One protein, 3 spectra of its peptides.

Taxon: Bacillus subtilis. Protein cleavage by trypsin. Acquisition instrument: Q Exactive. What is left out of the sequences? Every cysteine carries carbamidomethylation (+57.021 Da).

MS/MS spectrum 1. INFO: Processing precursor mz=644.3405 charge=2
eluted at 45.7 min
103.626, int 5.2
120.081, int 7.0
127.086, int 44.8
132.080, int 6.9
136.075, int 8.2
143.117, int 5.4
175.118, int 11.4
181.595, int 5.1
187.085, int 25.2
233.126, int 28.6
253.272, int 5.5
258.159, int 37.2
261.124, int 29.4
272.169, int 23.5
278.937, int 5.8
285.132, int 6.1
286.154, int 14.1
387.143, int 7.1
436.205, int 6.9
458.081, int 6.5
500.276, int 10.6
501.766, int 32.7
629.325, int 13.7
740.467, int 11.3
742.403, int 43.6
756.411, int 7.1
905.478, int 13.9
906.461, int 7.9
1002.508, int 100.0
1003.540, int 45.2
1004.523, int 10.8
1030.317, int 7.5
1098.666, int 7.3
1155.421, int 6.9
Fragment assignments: {"136.075": "imm. Y", "175.118": "y1", "233.126": "int PY-CO", "258.159": "a2", "261.124": "int PY", "272.169": "y2", "286.154": "b2", "500.276": "y4", "501.766": "y8²⁺", "629.325": "y5", "742.403": "y6", "905.478": "y7", "1002.508": "y8"}
Top hit: VWPYLEVEPR - 99%

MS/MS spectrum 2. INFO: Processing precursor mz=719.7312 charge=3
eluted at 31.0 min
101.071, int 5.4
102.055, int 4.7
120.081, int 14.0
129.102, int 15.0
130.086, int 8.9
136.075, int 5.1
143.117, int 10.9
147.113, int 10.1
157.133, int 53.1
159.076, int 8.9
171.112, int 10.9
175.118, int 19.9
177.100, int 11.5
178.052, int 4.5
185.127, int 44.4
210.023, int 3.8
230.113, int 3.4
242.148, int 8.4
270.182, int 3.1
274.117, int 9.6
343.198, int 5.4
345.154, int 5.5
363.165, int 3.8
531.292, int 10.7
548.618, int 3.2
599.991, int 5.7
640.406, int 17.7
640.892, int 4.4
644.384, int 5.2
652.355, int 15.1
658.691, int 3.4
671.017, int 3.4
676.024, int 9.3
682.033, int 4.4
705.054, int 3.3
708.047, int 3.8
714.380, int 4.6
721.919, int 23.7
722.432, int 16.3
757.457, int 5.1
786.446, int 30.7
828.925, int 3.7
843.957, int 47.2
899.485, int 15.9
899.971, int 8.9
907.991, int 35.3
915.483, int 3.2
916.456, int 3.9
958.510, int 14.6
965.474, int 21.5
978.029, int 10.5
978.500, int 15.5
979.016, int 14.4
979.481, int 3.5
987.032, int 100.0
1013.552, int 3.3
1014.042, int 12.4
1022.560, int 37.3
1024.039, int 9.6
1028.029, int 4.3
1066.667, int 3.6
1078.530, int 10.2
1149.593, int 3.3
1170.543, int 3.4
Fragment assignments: {"101.071": "imm. Q", "102.055": "imm. E", "136.075": "imm. Y", "157.133": "a2", "159.076": "int GT", "175.118": "y1", "185.127": "b2", "230.113": "int TQ", "242.148": "b3", "343.198": "b4", "531.292": "y4", "640.406": "y11²⁺", "644.384": "y5", "682.033": "y18³⁺", "721.919": "y12²⁺", "757.457": "y6", "786.446": "y13²⁺", "843.957": "y14²⁺", "899.485": "y15-NH3²⁺", "907.991": "y15²⁺", "958.510": "y16²⁺", "978.029": "y17-H2O²⁺", "978.500": "y17-NH3²⁺", "987.032": "y17²⁺", "1013.552": "y18-H2O²⁺", "1014.042": "y18-NH3²⁺", "1022.560": "y18²⁺", "1066.667": "y9", "1170.543": "b11-H2O"}
Top hit: LAGTQDEYGRPVLLLNNKR - 99%

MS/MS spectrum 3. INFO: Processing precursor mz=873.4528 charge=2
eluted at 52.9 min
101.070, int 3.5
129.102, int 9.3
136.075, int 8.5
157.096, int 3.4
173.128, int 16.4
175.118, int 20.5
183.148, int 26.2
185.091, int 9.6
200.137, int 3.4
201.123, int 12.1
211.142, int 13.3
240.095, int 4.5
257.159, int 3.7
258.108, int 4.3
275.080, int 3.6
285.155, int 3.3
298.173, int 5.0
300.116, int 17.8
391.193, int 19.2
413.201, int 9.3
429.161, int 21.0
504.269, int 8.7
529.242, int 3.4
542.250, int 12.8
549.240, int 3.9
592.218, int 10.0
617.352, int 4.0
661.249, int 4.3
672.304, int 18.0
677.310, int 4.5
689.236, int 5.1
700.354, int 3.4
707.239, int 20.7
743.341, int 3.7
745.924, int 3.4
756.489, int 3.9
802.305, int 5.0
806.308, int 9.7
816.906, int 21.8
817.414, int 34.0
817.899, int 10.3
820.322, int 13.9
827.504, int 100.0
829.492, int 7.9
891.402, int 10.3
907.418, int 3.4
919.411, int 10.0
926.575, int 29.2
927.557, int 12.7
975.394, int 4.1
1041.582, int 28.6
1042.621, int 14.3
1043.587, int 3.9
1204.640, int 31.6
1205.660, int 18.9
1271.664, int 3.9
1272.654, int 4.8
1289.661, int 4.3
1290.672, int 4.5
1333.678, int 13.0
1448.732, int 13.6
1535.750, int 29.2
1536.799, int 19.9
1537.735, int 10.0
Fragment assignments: {"136.075": "imm. Y", "157.096": "int PS-CO", "175.118": "y1", "183.148": "a2", "185.091": "int PS", "211.142": "b2", "298.173": "b3", "300.116": "int PSD", "391.193": "y3", "413.201": "b4", "429.161": "int PSDE", "504.269": "y4", "542.250": "b5", "592.218": "int PSDEY", "617.352": "y5", "802.305": "b7-H2O", "816.906": "y14²⁺", "817.414": "y14²⁺ iso1", "820.322": "b7", "827.504": "y7", "891.402": "a8", "919.411": "b8", "926.575": "y8", "1041.582": "y9", "1204.640": "y10", "1333.678": "y11", "1448.732": "y12", "1535.750": "y13"}
Top hit: LPSDEYDVPLLITDR - 99%

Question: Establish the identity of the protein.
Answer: Laccase (cotA, P07788).

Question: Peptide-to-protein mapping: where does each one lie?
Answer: LPSDEYDVPLLITDR (184-198), VWPYLEVEPR (239-248), LAGTQDEYGRPVLLLNNKR (374-392).

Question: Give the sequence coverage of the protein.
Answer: covered=44; length=513 residues; coverage=9%